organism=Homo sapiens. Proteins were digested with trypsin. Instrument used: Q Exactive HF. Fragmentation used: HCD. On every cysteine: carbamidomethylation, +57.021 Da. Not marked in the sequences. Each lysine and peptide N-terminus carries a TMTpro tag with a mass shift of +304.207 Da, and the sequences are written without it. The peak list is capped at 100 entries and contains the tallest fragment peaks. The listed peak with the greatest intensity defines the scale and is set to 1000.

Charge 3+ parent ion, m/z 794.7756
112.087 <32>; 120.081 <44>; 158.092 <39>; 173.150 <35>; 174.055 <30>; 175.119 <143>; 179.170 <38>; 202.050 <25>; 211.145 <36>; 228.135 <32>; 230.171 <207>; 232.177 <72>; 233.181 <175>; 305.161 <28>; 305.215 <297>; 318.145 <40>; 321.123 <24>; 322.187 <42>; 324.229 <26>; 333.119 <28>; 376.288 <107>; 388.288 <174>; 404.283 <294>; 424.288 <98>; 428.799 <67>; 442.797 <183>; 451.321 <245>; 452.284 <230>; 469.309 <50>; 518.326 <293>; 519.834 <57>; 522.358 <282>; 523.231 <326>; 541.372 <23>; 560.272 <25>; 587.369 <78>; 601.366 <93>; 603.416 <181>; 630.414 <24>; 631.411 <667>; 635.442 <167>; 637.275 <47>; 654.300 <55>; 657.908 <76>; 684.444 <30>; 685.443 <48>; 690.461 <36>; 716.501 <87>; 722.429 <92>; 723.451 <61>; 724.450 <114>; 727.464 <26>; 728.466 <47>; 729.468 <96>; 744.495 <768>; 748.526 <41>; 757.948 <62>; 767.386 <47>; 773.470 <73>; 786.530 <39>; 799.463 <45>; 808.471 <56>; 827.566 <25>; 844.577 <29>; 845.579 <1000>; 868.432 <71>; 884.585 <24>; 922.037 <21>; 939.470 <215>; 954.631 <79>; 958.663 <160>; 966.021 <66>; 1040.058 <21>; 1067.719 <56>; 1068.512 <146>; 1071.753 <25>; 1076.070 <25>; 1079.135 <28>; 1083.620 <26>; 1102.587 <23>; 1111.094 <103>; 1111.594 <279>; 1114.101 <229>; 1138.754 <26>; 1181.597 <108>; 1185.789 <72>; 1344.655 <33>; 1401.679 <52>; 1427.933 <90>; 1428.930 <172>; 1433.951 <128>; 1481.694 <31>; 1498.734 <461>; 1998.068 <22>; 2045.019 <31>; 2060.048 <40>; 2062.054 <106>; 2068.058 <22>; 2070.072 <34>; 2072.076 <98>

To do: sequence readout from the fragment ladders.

The precursor's neutral mass is 2381.305 Da, given m/z 794.7756 and charge 3+.

The y series goes from the C-terminus, and its starting value is water plus a proton (19.018):
y1 175.119: +156.101 = R
y2 322.187: +147.068 = F
y ion 654.300: +332.113 = a stretch of undetermined residues
y ion 767.386: +113.086 = L/I
y ion 868.432: +101.046 = T
y ion 939.470: +71.038 = A
y ion 1068.512: +129.042 = E
y ion 1181.597: +113.085 = L/I
y ion 1344.655: +163.058 = Y
y ion 1401.679: +57.024 = G
y ion 1498.734: +97.055 = P
Step from the last y ion to MH+: 883.58 = possibly F + K(+304.21), after taking off the terminal +304.21 (order not shown)

b-ion ladder, read starting at the N-terminus, from a single proton (1.007):
b1 452.284: +451.277 = F with the terminal +304.21
b2 884.585: +432.301 = K(+304.21)

These steps get as far as FKPGYLEATL{332.113}FR, leaving the gaps open. L = Leu or Ile.

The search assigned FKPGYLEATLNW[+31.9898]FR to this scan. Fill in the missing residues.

The gap of 332.113 is NW[+31.9898], calculated 332.112.
Calculated mass 2381.303 Da; observed 2381.305 Da.

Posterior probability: 0.90
Annotated peaks: 175.119 y1; 322.187 y2; 654.300 y4; 767.386 y5; 868.432 y6; 939.470 y7; 1068.512 y8; 1181.597 y9; 1344.655 y10; 1401.679 y11; 1498.734 y12; 966.021 y13 2+; 452.284 b1; 884.585 b2; 442.797 b2 2+; 519.834 b4 2+; 601.366 b5 2+; 657.908 b6 2+; 722.429 b7 2+; 757.948 b8 2+; 808.471 b9 2+; 922.037 b11 2+; 158.092 y1-NH3; 305.161 y2-NH3; 523.231 y3-NH3; 637.275 y4-NH3; 799.463 b9-H2O 2+; 424.288 a1; 318.145 int. PGY; 560.272 int. PGYLE; 112.087 imm(R-NH3); 120.081 imm(F); 305.215 intact tag